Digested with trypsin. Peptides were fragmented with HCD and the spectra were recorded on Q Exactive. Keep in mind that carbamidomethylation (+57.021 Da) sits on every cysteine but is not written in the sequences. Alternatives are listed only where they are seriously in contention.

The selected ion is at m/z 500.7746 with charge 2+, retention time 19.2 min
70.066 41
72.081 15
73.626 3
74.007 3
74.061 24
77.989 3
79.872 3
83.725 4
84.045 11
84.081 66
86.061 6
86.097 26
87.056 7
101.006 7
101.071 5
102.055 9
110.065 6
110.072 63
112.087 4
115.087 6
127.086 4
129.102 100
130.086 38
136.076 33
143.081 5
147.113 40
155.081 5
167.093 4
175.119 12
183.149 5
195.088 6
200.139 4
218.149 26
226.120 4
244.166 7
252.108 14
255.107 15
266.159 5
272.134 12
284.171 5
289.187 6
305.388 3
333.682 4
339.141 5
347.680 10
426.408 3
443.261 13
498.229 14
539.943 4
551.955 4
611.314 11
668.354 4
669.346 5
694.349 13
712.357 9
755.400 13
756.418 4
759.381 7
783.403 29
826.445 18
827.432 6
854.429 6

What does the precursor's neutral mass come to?
The value is 999.535 Da, the product of (m/z − 1.00728) and 2.

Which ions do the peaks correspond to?
147.113 y1+; 218.149 y2+; 289.187 y3+; 443.261 y8++; 272.134 b2+; 498.229 b4+; 611.314 b5+; 712.357 b6+; 783.403 b7+; 854.429 b8+; 129.102 y1-H2O+; 130.086 y1-NH3+; 200.139 y2-H2O+; 255.107 b2-NH3+; 694.349 b6-H2O+; 347.680 b6-H2O++; 755.400 a7+; 826.445 a8+; 70.066 imm P; 74.061 imm T; 84.045 imm E-H2O; 84.081 imm K-NH3; 86.097 imm L/I; 102.055 imm E; 112.087 imm R-NH3

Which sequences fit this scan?
DRPELTAAK
Confidence: secure

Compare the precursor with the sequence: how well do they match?
The m/z calculates to 500.7747, so the error is -0.3 ppm.

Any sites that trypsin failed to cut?
Zero missed sites.

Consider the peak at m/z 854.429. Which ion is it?
At m/z 854.429 the ion is b8+, which denotes the first 8 residues (DRPELTAA), charge 1+.